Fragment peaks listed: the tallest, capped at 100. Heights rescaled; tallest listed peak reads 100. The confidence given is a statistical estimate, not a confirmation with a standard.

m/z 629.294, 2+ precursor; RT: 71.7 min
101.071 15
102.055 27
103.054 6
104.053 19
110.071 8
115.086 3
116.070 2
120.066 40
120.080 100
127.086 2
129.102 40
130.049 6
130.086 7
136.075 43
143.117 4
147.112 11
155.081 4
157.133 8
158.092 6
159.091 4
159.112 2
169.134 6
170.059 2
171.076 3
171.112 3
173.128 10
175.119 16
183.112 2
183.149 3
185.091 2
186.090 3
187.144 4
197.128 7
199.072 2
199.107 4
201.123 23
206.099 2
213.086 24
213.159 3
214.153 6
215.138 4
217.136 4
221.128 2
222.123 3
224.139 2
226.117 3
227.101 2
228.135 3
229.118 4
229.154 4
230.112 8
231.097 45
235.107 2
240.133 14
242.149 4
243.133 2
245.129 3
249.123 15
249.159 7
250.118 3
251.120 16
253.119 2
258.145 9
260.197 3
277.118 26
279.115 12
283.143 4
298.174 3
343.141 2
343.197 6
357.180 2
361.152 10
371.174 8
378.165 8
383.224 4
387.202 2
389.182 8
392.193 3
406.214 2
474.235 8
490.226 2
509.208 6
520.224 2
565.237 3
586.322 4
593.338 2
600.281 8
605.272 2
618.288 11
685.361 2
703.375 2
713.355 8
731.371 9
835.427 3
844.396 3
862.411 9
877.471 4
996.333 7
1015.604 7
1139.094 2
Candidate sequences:
1. EKMTQIMFET, 99%
Molecular formula: C54H88N12O18S2; Calculated monoisotopic mass: 1256.5781 Da; Share of listed intensity explained: 45%; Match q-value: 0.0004; Order taken from the database: E1-K2, F8-E9
Matched peaks: y_1 at 120.066 | b_2 at 258.145 | b_3 at 389.182 | b_4 at 490.226 | b_5 at 618.288 | b_6 at 731.371 | b_7 at 862.411 | y_2-18 at 231.097 | y_3-18 at 378.165 | y_4-18 at 509.208 | b_2-18 at 240.133 | b_3-18 at 371.174 | b_5-18 at 600.281 | b_6-18 at 713.355 | b_6-18^2+ at 357.180 | b_7-18 at 844.396 | a_1 at 102.055 | a_6 at 703.375 | int MTQ-18 at 343.141 | int TQI at 343.197 | int MTQ at 361.152 | int MTQI at 474.235 | immonium Q at 101.071 | immonium M at 104.053 | immonium F at 120.080

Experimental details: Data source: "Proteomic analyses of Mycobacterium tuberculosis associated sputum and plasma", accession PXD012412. Species listed for the study: Mycobacterium tuberculosis and Homo sapiens. Sample details: extract: FASP tryptic digest. Digestion enzyme: trypsin. Instrument: Q Exactive; fragmentation: HCD.